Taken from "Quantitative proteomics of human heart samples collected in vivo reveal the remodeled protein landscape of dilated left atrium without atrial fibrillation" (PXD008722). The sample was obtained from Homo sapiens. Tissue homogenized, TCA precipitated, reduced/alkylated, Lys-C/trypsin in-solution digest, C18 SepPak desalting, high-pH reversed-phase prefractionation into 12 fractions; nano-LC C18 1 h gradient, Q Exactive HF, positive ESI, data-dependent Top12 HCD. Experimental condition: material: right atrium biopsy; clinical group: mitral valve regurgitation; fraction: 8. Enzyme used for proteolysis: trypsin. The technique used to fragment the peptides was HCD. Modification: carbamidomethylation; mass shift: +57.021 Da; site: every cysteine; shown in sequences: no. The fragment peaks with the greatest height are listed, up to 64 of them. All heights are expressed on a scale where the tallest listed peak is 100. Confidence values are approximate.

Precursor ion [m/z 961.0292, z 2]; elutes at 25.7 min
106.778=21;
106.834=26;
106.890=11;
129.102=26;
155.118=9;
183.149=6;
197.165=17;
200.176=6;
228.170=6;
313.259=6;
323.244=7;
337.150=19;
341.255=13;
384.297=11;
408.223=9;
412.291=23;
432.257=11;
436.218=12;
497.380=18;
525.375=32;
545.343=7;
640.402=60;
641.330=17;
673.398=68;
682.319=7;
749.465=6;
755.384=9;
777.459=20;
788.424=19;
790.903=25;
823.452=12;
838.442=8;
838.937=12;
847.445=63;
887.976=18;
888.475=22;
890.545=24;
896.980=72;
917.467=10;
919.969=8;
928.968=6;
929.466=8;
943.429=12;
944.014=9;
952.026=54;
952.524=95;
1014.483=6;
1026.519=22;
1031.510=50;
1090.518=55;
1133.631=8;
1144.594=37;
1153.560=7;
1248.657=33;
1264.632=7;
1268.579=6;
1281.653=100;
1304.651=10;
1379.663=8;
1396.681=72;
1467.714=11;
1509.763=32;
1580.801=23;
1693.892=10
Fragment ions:
* 129.102 = y1-H2O
* 200.176 = a2
* 228.170 = b2
* 313.259 = a3
* 323.244 = b3-H2O
* 341.255 = b3
* 384.297 = a4
* 412.291 = b4
* 432.257 = y3
* 497.380 = a5
* 525.375 = b5
* 545.343 = y4
* 640.402 = b6
* 641.330 = y10²⁺
* 673.398 = y5
* 749.465 = a7
* 755.384 = y12²⁺
* 777.459 = b7
* 788.424 = y6
* 790.903 = y13²⁺
* 823.452 = b14²⁺
* 838.442 = y14-H2O²⁺
* 838.937 = y14-NH3²⁺
* 847.445 = y14²⁺
* 887.976 = b15²⁺
* 888.475 = y15-NH3²⁺
* 890.545 = b8
* 896.980 = y15²⁺
* 917.467 = y7
* 952.026 = parent-H2O²⁺
* 952.524 = parent-H2O²⁺ iso1
* 1014.483 = y8-NH3
* 1031.510 = y8
* 1133.631 = b10
* 1144.594 = y9
* 1248.657 = b11
* 1264.632 = y10-NH3
* 1281.653 = y10
* 1379.663 = y11-NH3
* 1396.681 = y11
* 1509.763 = y12
* 1580.801 = y13
* 1693.892 = y14
Candidate sequences:
#1 KVLAIDHLNEDQLREK (confidence 0.99)
PTMs: none | Precursor error: +0.5 ppm | Backbone bonds with an ion: 15 of 15 | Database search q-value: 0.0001 | From protein: Troponin T, cardiac muscle (TNNT2, P45379) | Position in protein: 227-242 | Observed mass: 1920.044 Da